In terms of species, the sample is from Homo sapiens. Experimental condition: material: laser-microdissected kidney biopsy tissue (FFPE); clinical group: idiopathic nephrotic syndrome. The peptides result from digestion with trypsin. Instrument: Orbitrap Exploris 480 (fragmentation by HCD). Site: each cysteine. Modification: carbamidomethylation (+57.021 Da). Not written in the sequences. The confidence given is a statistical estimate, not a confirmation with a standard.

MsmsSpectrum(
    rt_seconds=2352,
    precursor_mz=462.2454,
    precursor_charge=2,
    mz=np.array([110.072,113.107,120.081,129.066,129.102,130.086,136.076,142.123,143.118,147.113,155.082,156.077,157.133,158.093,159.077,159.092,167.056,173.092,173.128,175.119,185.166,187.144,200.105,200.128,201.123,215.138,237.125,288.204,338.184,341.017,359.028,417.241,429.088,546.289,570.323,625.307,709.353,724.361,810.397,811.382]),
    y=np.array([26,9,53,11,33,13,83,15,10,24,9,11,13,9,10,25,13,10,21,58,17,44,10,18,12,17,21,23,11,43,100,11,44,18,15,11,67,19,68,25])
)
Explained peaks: 175.12 (y1), 288.20 (y2), 417.24 (y3), 546.29 (y4), 709.35 (y5), 810.40 (y6), 215.14 (b2), 158.09 (y1-NH3), 187.14 (a2), 136.08 (imm(Y))
Candidates, best first: {"ITYEELR": "95%"}
Modified residues: none; Chemical formula: C41H66N10O14; Calculated monoisotopic mass: 922.4760 Da; Cleavages seen: 6 of 6; Specificity: one end was not made by the enzyme